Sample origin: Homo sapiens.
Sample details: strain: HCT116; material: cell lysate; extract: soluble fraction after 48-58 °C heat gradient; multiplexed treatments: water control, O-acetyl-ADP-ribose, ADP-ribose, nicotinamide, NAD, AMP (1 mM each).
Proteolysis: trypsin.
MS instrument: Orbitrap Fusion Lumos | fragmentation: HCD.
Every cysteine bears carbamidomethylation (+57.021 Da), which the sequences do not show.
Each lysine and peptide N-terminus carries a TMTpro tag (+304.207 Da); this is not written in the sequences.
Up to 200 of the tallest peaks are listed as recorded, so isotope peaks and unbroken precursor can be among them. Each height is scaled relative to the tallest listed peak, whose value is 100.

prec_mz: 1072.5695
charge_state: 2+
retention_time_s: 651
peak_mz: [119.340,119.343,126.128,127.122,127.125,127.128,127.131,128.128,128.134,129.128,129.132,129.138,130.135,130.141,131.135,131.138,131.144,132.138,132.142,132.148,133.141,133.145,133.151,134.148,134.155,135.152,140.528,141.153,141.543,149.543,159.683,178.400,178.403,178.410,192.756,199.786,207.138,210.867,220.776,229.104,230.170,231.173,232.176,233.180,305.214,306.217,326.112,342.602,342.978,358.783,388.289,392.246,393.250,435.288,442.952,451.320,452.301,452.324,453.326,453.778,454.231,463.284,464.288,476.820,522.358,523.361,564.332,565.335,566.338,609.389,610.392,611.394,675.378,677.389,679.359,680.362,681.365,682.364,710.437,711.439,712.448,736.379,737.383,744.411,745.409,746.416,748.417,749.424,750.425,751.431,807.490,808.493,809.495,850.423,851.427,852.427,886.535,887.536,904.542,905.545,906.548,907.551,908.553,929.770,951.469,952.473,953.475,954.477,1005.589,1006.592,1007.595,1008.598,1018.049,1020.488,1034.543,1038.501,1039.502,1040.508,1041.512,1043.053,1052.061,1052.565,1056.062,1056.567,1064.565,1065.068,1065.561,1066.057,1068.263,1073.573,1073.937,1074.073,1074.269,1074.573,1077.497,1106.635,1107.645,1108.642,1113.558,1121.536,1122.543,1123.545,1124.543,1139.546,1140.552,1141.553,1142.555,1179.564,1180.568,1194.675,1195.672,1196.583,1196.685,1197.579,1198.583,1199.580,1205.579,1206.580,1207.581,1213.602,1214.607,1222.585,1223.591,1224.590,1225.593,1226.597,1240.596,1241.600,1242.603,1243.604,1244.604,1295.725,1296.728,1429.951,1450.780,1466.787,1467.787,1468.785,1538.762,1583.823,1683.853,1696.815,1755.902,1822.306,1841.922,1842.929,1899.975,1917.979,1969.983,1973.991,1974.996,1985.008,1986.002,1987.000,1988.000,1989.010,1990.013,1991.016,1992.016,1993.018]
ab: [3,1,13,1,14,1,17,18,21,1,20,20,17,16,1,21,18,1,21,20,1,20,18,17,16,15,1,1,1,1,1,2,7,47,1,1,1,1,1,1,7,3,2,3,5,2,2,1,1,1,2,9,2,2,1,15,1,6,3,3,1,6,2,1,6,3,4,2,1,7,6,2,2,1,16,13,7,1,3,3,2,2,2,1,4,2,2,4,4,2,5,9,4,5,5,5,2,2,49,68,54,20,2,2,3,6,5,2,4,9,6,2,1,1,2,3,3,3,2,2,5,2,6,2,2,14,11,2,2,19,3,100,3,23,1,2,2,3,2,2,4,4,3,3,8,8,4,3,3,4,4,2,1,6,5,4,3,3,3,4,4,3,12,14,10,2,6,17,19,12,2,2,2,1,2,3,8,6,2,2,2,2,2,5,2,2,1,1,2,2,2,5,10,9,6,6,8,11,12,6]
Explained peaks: y1 +K (451.320); y2 +A (522.358); y3 +S (609.389); y4 +T (710.437); y5 +P (807.490); y6 +P (904.542); y7 +T (1005.589); y8 +T (1106.635); b1 +S (392.246); b2 +A (463.284); b3 +T (564.332); b4 +D (679.359); b5 +G (736.379); b6 +N (850.423); b7 +T (951.469); b8 +S (1038.501); b9 +T (1139.546); b10 +T (1240.596); y6-H2O (886.535); b8-H2O (1020.488); b9-H2O (1121.536); b10-H2O (1222.585); a2 (435.288); PPTSA internal (454.231); cleaved tag (305.214); reporter ion (126.128); reporter ion (127.122); reporter ion (127.125); reporter ion (127.128); reporter ion (127.131); reporter ion (128.128); reporter ion (128.134); reporter ion (129.128); reporter ion (129.132); reporter ion (129.138); reporter ion (130.135); reporter ion (130.141); reporter ion (131.135); reporter ion (131.138); reporter ion (131.144); reporter ion (132.138); reporter ion (132.142); reporter ion (132.148); reporter ion (133.141); reporter ion (133.145); reporter ion (133.151); reporter ion (134.148); reporter ion (134.155); reporter ion (135.152); cleaved tag+i (306.217); b1+i (393.250); y1+i (452.324); y1+2i (453.326); b2+i (464.288); y2+i (523.361); b3+i (565.335); b3+2i (566.338); b4+i (680.362); b4+2i (681.365); b4+3i (682.364); y4+i (711.439); y4+2i (712.448); b5+i (737.383); b6+i (851.427); b6+2i (852.427); y6-H2O+i (887.536); b8+i (1039.502); b8+2i (1040.508); b8+3i (1041.512)
Call: SATDGNTSTTPPTSAK [99%]
Modifications: only the fixed ones; Calculated monoisotopic mass: 2143.1254 Da; Error: -0.4 ppm; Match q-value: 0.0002; From protein: Cullin-4B (CUL4B, Q13620); Location: 40-55; Order not fixed by the main ion series: none